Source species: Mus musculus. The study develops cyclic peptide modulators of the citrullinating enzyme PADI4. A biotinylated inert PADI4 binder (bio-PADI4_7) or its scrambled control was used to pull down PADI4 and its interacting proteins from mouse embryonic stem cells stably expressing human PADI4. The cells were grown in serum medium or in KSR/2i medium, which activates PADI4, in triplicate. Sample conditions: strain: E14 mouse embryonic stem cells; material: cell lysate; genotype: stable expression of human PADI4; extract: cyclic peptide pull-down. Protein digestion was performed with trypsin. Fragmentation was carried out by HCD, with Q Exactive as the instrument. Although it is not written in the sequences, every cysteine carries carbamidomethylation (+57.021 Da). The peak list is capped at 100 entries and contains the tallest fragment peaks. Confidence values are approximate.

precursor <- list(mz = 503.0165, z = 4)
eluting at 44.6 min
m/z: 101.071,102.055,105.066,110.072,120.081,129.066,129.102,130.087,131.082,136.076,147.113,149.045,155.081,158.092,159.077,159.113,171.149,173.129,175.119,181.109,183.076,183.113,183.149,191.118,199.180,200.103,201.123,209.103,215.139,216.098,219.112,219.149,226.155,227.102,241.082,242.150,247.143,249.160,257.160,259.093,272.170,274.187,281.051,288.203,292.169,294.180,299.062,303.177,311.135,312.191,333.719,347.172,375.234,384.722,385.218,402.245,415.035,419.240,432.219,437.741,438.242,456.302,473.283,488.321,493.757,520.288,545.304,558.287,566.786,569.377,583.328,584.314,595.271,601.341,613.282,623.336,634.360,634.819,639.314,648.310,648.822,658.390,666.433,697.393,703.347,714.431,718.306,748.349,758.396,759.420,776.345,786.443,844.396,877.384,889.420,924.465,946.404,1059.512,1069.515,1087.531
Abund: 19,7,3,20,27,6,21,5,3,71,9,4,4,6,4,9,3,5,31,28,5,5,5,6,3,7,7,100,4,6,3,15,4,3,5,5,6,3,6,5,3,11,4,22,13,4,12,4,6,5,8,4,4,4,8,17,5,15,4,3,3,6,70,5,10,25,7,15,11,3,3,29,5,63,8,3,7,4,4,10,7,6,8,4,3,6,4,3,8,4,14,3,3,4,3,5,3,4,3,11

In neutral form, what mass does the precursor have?
2008.037 Da. Working: subtract the proton mass 1.00728 from the m/z, then multiply by 4.

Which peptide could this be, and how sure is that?
1. HAPLTPKEEEYLQAQVR	almost certain, 99%

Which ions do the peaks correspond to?
175.119 y1, 274.187 y2, 402.245 y3, 473.283 y4, 601.341 y5, 714.431 y6, 209.103 b2, 419.240 b4, 520.288 b5, 437.741 b8²⁺, 566.786 b10²⁺, 158.092 y1-NH3, 257.160 y2-NH3, 385.218 y3-NH3, 584.314 y5-NH3, 697.393 y6-NH3, 639.314 b11-H2O²⁺, 181.109 a2, 200.103 internal QA, 215.139 internal LT, 226.155 internal PK, 241.082 internal EE-H2O, 242.150 internal LQ, 259.093 internal EE, 294.180 internal PLT-H2O, 312.191 internal PLT, 613.282 internal PKEEE, 776.345 internal PKEEEY, 101.071 imm(Q), 102.055 imm(E), 110.072 imm(H), 136.076 imm(Y), 438.242 b8²⁺ M+1

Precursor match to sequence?
Expected m/z 503.0167; deviation -0.4 ppm.

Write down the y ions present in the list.
y1, y2, y3, y4, y5 and y6.

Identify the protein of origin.
DNA (cytosine-5)-methyltransferase 3-like (Dnmt3l, Q9CWR8), residues 370 to 386.

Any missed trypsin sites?
1 missed: after K7.